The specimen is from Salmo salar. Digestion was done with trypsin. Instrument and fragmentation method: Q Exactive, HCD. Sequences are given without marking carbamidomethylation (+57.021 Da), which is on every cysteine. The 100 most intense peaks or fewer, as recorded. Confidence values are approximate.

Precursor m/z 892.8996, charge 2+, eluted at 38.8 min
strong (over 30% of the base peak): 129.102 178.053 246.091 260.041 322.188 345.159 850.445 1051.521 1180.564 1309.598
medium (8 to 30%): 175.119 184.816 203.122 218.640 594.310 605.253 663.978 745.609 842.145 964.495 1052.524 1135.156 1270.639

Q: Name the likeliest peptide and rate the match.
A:
#1 VMNMEESNGSLAAEFR - almost certain, 99%

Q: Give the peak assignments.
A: y1 175.119, a2 203.122, int. MN 246.091, y2 322.188, b3 345.159, b5 605.253, y8 850.445, y9 964.495, y10 1051.521, y10 isotope 1052.524, y11 1180.564, y12 1309.598

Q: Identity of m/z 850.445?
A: m/z 850.445 corresponds to y8, i.e. the last 8 residues (GSLAAEFR), charge 1+.

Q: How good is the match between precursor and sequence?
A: The m/z calculates to 892.9007, so the error is -1.3 ppm.